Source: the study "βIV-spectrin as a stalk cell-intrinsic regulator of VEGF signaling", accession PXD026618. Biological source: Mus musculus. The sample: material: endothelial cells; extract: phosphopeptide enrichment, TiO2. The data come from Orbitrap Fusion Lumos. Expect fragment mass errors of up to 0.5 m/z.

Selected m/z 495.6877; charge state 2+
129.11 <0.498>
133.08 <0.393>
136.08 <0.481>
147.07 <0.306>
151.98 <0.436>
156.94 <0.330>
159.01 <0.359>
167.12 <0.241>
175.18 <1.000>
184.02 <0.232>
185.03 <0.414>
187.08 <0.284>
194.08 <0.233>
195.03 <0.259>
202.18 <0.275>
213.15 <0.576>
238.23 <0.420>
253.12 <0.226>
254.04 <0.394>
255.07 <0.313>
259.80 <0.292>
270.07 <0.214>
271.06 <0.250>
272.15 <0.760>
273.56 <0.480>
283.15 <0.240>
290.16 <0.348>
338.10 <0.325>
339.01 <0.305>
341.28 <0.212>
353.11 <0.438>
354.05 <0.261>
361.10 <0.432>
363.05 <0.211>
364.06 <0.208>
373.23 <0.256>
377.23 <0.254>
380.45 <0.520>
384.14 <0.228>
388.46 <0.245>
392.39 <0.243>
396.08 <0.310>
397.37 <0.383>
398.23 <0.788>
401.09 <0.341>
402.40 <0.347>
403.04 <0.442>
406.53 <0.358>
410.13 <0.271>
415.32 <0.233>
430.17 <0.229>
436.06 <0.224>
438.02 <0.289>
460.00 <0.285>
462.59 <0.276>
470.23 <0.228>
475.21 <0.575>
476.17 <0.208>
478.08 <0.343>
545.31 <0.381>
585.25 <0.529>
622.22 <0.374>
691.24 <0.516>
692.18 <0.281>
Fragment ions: y1 (175.18), y2 (290.16), y3 (361.10), y4 (475.21), y4^2 (238.23), y5 (622.22), b2 (202.18), y6-H3PO4 (691.24), b2-H2O (184.02), b3-H3PO4 (271.06), y4+i (476.17), y6-H3PO4+i (692.18)
First choice: SNS[Phospho]FNADR (0.65); else S[Phospho]NSFNADR (0.30)
From protein: Protein TASOR (Tasor, Q69ZR9)